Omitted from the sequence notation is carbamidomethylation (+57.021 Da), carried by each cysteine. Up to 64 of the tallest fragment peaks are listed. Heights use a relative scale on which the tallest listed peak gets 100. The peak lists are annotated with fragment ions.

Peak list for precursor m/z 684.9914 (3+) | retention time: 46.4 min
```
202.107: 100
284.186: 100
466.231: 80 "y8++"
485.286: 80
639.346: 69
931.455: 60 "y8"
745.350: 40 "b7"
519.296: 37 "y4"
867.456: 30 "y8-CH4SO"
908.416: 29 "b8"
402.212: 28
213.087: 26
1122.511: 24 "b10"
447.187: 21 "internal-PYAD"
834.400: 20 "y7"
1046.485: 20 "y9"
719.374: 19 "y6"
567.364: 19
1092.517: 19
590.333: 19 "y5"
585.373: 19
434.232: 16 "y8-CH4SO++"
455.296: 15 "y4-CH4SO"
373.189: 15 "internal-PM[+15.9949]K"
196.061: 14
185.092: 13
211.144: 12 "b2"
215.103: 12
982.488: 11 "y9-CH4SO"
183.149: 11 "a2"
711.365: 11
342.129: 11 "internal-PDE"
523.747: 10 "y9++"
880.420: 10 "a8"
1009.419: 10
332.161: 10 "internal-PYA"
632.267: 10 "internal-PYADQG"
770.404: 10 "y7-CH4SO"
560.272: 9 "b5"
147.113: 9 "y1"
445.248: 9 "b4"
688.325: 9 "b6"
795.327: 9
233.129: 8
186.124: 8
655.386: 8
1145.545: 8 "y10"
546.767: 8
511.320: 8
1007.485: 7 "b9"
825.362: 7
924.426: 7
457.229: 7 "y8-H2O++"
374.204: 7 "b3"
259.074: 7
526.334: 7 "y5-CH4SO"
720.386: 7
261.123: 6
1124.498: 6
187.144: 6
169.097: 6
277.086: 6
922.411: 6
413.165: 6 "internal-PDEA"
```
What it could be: {"LPYADQGYVDPDEAPM[+15.9949]KK": "95%"}
Mods: oxidation on M16
Molecular formula: C91H137N21O31S
Theoretical neutral mass: 2051.9510 Da
Mass error: +0.7 ppm
Matched intensity: 49%
Bond coverage: 14 of 17
Protein: Uncharacterized protein (Esi_0228_0036, D7FS75)
Organism: Ectocarpus siliculosus
Measured neutral mass: 2051.952 Da

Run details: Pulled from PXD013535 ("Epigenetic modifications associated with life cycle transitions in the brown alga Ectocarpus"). Taxonomy: Ectocarpus siliculosus. Sample details: strain: Ec32; material: histones from isolated nuclei; extract: acid-extracted histones, SDS-PAGE gel band, protease digest. The protease used was trypsin. Instrument used: Q Exactive HF-X. Fragmentation used: HCD.